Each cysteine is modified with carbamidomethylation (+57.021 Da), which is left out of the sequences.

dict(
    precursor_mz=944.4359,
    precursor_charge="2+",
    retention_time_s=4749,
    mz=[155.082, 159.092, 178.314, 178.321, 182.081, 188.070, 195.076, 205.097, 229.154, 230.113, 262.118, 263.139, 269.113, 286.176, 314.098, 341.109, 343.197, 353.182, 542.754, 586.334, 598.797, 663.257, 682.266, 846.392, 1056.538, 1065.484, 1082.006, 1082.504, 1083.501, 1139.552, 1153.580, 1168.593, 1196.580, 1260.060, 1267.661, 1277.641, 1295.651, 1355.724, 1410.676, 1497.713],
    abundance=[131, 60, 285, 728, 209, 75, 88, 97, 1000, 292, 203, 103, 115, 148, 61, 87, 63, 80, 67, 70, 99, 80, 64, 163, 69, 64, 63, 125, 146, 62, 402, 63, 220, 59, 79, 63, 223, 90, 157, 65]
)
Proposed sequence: EGAQNGRCPLLVDSEGW
P(correct): 0.90
Modified residues: only the fixed ones; Theoretical neutral mass: 1886.8581 Da; Explained intensity: 29%; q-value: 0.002; Source protein: Polymeric immunoglobulin receptor (PIGR, P01833); Residues: 388-404; Organism: Homo sapiens; Neutral mass: 1886.857 Da; Residues the ladder does not order: E1-L10
Peak labels: 159.092 immonium W, 205.097 y1, 230.113 a3, 262.118 y2, 598.797 b11^2+, 1065.484 b10-H2O, 1083.501 b10, 1168.593 a11, 1196.580 b11, 1267.661 a12, 1277.641 b12-H2O, 1295.651 b12, 1410.676 b13, 1497.713 b14

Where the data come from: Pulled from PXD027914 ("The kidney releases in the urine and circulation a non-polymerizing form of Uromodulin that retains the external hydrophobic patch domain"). Material from Homo sapiens was analysed. Conditions of this sample: method: Orbitrap Fusion Lumos, chymotrypsin digest, EThcD. Enzymatic digestion was performed using chymotrypsin. MS/MS fragmentation: HCD.